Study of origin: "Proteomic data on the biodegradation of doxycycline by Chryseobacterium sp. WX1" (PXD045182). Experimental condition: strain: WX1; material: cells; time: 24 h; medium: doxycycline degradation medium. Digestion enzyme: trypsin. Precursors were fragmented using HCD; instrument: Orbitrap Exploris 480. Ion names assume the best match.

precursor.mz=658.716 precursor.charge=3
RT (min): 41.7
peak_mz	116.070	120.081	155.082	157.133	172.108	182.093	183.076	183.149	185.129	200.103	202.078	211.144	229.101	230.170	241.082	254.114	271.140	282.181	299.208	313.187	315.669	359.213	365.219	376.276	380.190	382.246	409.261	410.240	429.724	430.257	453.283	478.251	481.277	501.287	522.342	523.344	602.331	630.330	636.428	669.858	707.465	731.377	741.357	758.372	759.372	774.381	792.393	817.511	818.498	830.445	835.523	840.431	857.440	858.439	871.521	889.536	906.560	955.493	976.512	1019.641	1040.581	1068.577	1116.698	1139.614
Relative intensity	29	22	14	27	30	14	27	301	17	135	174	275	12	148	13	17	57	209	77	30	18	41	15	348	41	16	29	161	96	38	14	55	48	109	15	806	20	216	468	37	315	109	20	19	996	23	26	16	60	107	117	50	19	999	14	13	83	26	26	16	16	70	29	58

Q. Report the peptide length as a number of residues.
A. Length: 14 residues.

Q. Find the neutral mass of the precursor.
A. The value is 1973.126 Da, the product of (m/z − 1.00728) and 3.

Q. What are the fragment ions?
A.
120.081 imm. F
157.133 int LA-CO
172.108 int AQ-CO
183.149 int PL-CO
185.129 int LA
200.103 int AQ
211.144 int PL
230.170 whole tag
271.140 int AQA
282.181 int PLA
313.187 int LAQ
359.213 b1
376.276 y1
410.240 int PLAQ
481.277 int PLAQA
501.287 b3
523.344 y2
602.331 a4
630.330 b4
636.428 y3
707.465 y4
731.377 a5
741.357 b5-H2O
759.372 b5
818.498 y5-NH3
830.445 a6
835.523 y5
840.431 b6-H2O
858.439 b6
889.536 y6-NH3
906.560 y6
955.493 b7
1019.641 y7
1040.581 a8
1068.577 b8
1116.698 y8
1139.614 b9

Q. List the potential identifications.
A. (tmt)-EAAEEVPLAQAIFK(tmt)
Est. probability: 99%

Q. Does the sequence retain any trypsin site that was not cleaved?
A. Missed sites: 0.

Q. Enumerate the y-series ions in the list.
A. y1, y2, y3, y4, y5, y6, y7 and y8.

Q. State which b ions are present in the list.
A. b1, b3, b4, b5, b6, b7, b8 and b9.